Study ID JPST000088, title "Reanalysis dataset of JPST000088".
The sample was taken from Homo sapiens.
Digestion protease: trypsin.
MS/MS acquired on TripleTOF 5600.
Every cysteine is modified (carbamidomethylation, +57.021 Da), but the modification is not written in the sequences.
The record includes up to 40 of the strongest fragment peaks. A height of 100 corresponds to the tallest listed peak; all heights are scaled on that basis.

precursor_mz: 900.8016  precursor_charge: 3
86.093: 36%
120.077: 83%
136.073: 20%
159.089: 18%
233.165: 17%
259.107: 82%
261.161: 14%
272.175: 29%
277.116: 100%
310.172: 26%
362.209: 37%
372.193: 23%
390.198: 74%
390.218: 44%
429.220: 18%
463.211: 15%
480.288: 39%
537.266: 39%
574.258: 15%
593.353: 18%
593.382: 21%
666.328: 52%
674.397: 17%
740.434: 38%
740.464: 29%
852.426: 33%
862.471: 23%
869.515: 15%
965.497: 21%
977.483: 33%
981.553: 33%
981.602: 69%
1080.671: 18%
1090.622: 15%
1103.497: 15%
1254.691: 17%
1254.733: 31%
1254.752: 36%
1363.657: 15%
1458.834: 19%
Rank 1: (ac)-SFIFEWIYNGFSSVLQFLGLYK (90%)
Modified residues: acetylation on the N-terminus; Elemental formula: C135H186N26O33; Monoisotopic mass: 2699.3676 Da; Backbone bonds with an ion: 9 of 21; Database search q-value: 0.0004; From protein: Small COPII coat GTPase SAR1A (SAR1A, Q9NR31); Precursor neutral mass: 2699.383 Da
Fragment matches:
86.093 → imm L/I
120.077 → imm F
136.073 → imm Y
159.089 → imm W
259.107 → b2-H2O+
277.116 → b2+
310.172 → y2+
362.209 → a3+
372.193 → b3-H2O+
390.198 → b3+
480.288 → y4+
537.266 → b4+
593.353 → y5+
740.434 → y6+
981.553 → y8+
1254.691 → y11+